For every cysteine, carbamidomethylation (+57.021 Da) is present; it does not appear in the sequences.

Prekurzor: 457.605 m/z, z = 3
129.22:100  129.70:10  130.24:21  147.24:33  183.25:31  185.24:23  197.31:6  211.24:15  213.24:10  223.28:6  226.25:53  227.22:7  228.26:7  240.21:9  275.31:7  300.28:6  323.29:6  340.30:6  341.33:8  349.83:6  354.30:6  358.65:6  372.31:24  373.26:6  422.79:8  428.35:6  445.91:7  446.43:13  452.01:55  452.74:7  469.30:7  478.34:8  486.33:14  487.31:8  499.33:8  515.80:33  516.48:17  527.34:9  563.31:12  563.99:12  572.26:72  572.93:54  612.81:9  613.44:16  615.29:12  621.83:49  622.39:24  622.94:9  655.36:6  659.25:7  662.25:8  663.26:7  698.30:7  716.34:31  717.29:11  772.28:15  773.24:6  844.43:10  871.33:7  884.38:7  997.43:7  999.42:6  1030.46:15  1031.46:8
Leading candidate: NIEGLQTLKNLK
Posterior probability: 0.98
Modified residues: none
Elemental formula: C60H107N17O19
Intensity explained: 22%
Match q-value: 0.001
Protein match: Leucine-rich repeat-containing protein 9 (LRRC9, Q6ZRR7)
Location: 134-145
Species: Homo sapiens
Residues the ladder does not order: N1-I2, E3-L5, L8-K9, N10-L11
Peak identities:
129.22:100(?)  129.70:10(?)  130.24:21(?)  147.24:33(y(1))  183.25:31(?)  185.24:23(?)  197.31:6(?)  211.24:15(?)  213.24:10(?)  223.28:6(?)  226.25:53(?)  227.22:7(?)  228.26:7(?)  240.21:9(?)  275.31:7(?)  300.28:6(?)  323.29:6(?)  340.30:6(?)  341.33:8(?)  349.83:6(?)  354.30:6(?)  358.65:6(y(6)(2+))  372.31:24(?)  373.26:6(?)  422.79:8(y(7)(2+))  428.35:6(?)  445.91:7(?)  446.43:13(?)  452.01:55(?)  452.74:7(?)  469.30:7(?)  478.34:8(?)  486.33:14(?)  487.31:8(?)  499.33:8(?)  515.80:33(?)  516.48:17(?)  527.34:9(b(5))  563.31:12(y(10)-H2O(2+))  563.99:12(?)  572.26:72(y(10)(2+))  572.93:54(?)  612.81:9(b(11)(2+))  613.44:16(?)  615.29:12(y(5))  621.83:49(?)  622.39:24(?)  622.94:9(?)  655.36:6(b(6))  659.25:7(?)  662.25:8(?)  663.26:7(?)  698.30:7(?)  716.34:31(y(6))  717.29:11(y(6) iso1)  772.28:15(?)  773.24:6(?)  844.43:10(y(7))  871.33:7(?)  884.38:7(?)  997.43:7(b(9))  999.42:6(?)  1030.46:15(?)  1031.46:8(?)

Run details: The sample was sourced from Homo sapiens. Proteins were digested with trypsin. Low-resolution MS/MS; allow 0.5 m/z on fragment masses.